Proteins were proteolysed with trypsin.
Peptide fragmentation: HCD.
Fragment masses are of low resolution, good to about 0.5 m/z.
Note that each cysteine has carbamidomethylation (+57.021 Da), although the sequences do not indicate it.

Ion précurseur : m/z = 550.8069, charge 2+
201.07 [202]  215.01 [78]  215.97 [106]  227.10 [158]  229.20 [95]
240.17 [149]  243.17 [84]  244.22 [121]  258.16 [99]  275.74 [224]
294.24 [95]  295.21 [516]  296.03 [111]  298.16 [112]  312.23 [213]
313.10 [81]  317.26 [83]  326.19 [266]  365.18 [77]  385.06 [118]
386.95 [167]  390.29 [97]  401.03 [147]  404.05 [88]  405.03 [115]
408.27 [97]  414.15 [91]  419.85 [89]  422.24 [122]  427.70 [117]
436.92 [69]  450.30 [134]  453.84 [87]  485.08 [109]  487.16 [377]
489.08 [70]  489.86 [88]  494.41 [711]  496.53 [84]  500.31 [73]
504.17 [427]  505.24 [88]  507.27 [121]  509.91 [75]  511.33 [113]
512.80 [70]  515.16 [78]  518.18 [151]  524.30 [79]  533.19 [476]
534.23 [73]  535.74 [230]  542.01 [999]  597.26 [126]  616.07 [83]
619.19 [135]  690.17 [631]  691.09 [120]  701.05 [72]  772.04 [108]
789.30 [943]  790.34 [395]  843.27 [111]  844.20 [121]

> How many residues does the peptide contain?
10 residues.

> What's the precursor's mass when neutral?
By the relation M = (m/z − 1.00728) × 2, M is 1099.599 Da.

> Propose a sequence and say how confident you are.
1. LK(but)VADNSGAR (90%)

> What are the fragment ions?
{"294.24": "b2-18", "295.21": "b2-17", "312.23": "b2", "487.16": "y5-17", "494.41": "y9^2", "504.17": "y5", "505.24": "y5 iso1", "542.01": "precursor-18^2", "597.26": "b5", "619.19": "y6", "690.17": "y7", "691.09": "y7 iso1", "789.30": "y8", "790.34": "y8 iso1"}